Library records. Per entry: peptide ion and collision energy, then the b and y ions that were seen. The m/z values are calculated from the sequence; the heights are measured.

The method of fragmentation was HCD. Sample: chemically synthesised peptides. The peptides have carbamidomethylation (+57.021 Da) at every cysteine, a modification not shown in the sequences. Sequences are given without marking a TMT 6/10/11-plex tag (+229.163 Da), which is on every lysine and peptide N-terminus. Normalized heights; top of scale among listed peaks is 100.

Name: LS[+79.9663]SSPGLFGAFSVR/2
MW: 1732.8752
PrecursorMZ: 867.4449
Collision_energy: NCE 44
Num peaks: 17
175.119 94 y(1)
274.187 14 y(2)
343.254 100 b(1)
361.219 16 y(3)
508.288 13 y(4)
510.253 4 b(2)
579.325 6 y(5)
636.346 15 y(6)
684.317 4 b(4)
783.415 12 y(7)
838.391 10 b(6)
896.499 6 y(8)
951.475 8 b(7)
953.520 10 y(9)
1050.573 47 y(10)
1137.605 10 y(11)
1224.637 11 y(12)

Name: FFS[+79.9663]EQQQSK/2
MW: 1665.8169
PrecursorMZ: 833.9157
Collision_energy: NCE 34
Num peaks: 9
376.276 48 y(1)
377.239 100 b(1)
463.308 61 y(2)
524.307 43 b(2)
591.366 42 y(3)
719.425 30 y(4)
847.484 24 y(5)
948.407 4 b(5)
976.526 19 y(6)

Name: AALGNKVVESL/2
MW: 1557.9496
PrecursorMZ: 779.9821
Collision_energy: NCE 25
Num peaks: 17
301.207 13 b(1)
372.244 13 b(2)
485.328 15 b(3)
507.329 11 b(6)²⁺
542.350 4 b(4)
556.863 31 b(7)²⁺
606.397 60 b(8)²⁺
656.393 3 b(5)
670.919 100 b(9)²⁺
714.435 46 b(10)²⁺
903.571 2 y(6)
1013.651 2 b(6)
1017.614 2 y(7)
1074.636 9 y(8)
1112.719 1 b(7)
1187.720 5 y(9)
1258.757 7 y(10)

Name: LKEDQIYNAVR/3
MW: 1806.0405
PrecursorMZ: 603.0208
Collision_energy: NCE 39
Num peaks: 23
175.119 48 y(1)
274.187 3 y(2)
343.254 10 b(1)
345.224 5 y(3)
350.760 4 b(2)²⁺
415.281 8 b(3)²⁺
459.267 7 y(4)
472.794 100 b(4)²⁺
536.824 51 b(5)²⁺
593.366 47 b(6)²⁺
622.331 19 y(5)
674.897 20 b(7)²⁺
731.919 37 b(8)²⁺
732.904 20 y(10)²⁺
735.415 8 y(6)
767.438 14 b(9)²⁺
816.972 11 b(10)²⁺
863.473 32 y(7)
944.582 3 b(4)
978.500 7 y(8)
1072.640 1 b(5)
1107.543 4 y(9)
1185.724 1 b(6)

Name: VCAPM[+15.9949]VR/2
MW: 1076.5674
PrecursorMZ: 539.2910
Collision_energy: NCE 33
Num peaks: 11
175.119 80 y(1)
274.187 16 y(2)
329.239 67 b(1)
489.269 31 b(2)
518.276 20 y(4)
560.306 100 b(3)
589.313 14 y(5)
657.359 9 b(4)
749.343 36 y(6)
804.395 35 b(5)
903.463 19 b(6)

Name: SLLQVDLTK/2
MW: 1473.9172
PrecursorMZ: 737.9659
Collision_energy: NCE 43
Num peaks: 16
317.202 100 b(1)
376.276 52 y(1)
430.286 99 b(2)
477.323 40 y(2)
543.370 69 b(3)
590.407 57 y(3)
671.429 67 b(4)
705.434 30 y(4)
770.497 15 b(5)
804.503 21 y(5)
885.524 49 b(6)
932.561 12 y(6)
998.608 7 b(7)
1045.646 9 y(7)
1099.656 4 b(8)
1158.729 3 y(8)

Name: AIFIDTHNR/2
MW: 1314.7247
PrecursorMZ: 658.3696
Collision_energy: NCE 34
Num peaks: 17
175.119 25 y(1)
289.162 5 y(2)
301.207 34 b(1)
414.291 28 b(2)
426.221 4 y(3)
514.292 3 b(7)²⁺
527.268 100 y(4)
561.360 17 b(3)
571.314 9 b(8)²⁺
642.295 8 y(5)
674.444 11 b(4)
755.379 7 y(6)
789.471 76 b(5)
890.518 13 b(6)
902.448 18 y(7)
1015.532 16 y(8)
1141.620 8 b(8)

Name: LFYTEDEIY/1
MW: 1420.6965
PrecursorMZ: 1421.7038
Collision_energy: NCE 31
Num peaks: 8
343.254 39 b(1)
490.323 51 b(2)
653.386 43 b(3)
754.434 27 b(4)
883.476 25 b(5)
998.503 100 b(6)
1127.546 95 b(7)
1240.630 34 b(8)

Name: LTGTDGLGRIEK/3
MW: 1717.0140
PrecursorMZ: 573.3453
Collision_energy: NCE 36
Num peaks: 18
343.254 11 b(1)
376.276 12 y(1)
387.755 1 y(4)²⁺
416.266 1 y(5)²⁺
444.302 3 b(2)
501.323 100 b(3)
505.318 16 y(2)
550.817 9 b(9)²⁺
558.832 2 y(8)²⁺
602.371 4 b(4)
618.402 16 y(3)
637.867 5 y(10)²⁺
671.880 4 b(11)²⁺
688.391 19 y(11)²⁺
717.398 42 b(5)
774.419 15 b(6)
887.504 4 b(7)
944.525 3 b(8)

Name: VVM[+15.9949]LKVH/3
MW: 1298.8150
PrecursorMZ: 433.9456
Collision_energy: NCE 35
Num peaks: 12
156.077 100 y(1)
255.145 16 y(2)
306.705 3 y(3)²⁺
329.239 18 b(1)
363.247 2 y(4)²⁺
428.307 36 b(2)
486.299 1 y(6)²⁺
523.346 38 b(5)²⁺
572.880 9 b(6)²⁺
575.342 17 b(3)
612.403 4 y(3)
725.487 1 y(4)

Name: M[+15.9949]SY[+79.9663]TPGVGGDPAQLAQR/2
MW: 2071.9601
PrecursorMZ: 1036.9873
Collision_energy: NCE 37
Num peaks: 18
175.119 11 y(1)
303.178 2 y(2)
374.215 4 y(3)
377.206 4 b(1)
464.238 2 b(2)
487.299 4 y(4)
686.394 1 y(6)
707.267 1 b(3)
783.447 100 y(7)
808.315 3 b(4)
955.496 2 y(9)
1012.517 6 y(10)
1168.607 1 y(12)
1265.660 15 y(13)
1290.527 4 b(10)
1366.707 3 y(14)
1609.737 1 y(15)
1696.769 1 y(16)

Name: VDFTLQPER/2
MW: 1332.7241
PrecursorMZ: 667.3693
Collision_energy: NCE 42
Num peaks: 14
175.119 100 y(1)
304.162 3 y(2)
329.239 28 b(1)
401.214 37 y(3)
444.266 81 b(2)
529.273 7 y(4)
591.334 31 b(3)
642.357 8 y(5)
692.382 53 b(4)
743.405 6 y(6)
805.466 21 b(5)
890.473 40 y(7)
933.524 12 b(6)
1005.500 15 y(8)

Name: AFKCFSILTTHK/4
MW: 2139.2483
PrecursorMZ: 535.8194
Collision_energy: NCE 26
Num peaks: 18
257.171 63 y(2)²⁺
307.695 32 y(3)²⁺
358.219 36 y(4)²⁺
376.276 77 y(1)
403.270 6 b(3)²⁺
414.761 12 y(5)²⁺
483.286 8 b(4)²⁺
513.335 79 y(2)
556.820 12 b(5)²⁺
589.001 19 b(11)³⁺
600.336 57 b(6)²⁺
614.382 36 y(3)
656.878 100 b(7)²⁺
713.420 61 b(8)²⁺
715.430 38 y(4)
763.944 41 b(9)²⁺
814.468 27 b(10)²⁺
828.514 8 y(5)

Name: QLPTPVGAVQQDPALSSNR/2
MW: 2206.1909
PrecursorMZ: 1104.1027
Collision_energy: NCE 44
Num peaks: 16
175.119 14 y(1)
289.162 3 y(2)
358.229 100 b(1)
376.194 4 y(3)
463.226 5 y(4)
471.313 26 b(2)
568.366 3 b(3)
576.310 3 y(5)
647.347 2 y(6)
669.413 7 b(4)
744.400 84 y(7)
865.534 2 b(6)
922.556 2 b(7)
993.593 2 b(8)
1342.671 1 y(13)
1538.792 1 y(15)